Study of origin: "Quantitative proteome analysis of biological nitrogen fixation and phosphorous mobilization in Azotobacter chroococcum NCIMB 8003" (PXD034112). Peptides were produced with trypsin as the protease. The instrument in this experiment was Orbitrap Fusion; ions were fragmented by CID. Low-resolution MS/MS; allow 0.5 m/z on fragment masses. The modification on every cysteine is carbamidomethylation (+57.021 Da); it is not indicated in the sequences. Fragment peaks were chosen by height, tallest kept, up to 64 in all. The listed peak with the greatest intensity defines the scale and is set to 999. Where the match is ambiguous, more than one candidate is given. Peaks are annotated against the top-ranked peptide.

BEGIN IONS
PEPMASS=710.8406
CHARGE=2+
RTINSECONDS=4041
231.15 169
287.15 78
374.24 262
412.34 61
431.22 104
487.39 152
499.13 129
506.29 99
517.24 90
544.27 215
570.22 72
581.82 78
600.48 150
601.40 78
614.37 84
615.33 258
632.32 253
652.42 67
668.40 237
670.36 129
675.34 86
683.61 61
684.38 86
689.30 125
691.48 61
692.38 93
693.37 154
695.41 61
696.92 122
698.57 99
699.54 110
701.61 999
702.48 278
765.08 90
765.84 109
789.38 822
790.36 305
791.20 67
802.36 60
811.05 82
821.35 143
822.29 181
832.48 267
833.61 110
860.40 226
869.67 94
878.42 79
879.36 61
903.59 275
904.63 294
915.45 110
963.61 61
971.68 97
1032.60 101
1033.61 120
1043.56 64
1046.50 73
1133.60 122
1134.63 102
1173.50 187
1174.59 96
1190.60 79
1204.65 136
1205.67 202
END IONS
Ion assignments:
- 231.15: y2+ +PD
- 506.29: y4+ +KM[Oxidation]
- 692.38: y5+ +W
- 789.38: y6+ +P
- 860.40: y7+ +A
- 487.39: y8++ +L
- 632.32: b6+
- 915.45: b8+ +PW
- 1043.56: b9+ +K
- 1190.60: b10+ +M[Oxidation]
- 675.34: y5-NH3+
- 431.22: b4-NH3+
- 544.27: b5-NH3+
- 614.37: b6-H2O+
- 615.33: b6-NH3+
- 1173.50: b10-NH3+
- 701.61: precursor-H2O++
- 790.36: y6+ isotope
- 1174.59: b10-NH3+ isotope
Rank 1: QGFDLAPWKM[Oxidation]PD
Match confidence: 99%
Mods: oxidation on M10; Formula: C65H93N15O19S; Precursor mass error: +12.2 ppm; Explained intensity: 44%; Backbone bonds with an ion: 7 of 11; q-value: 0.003; Order not shown by the fragments: Q1-D4, P11-D12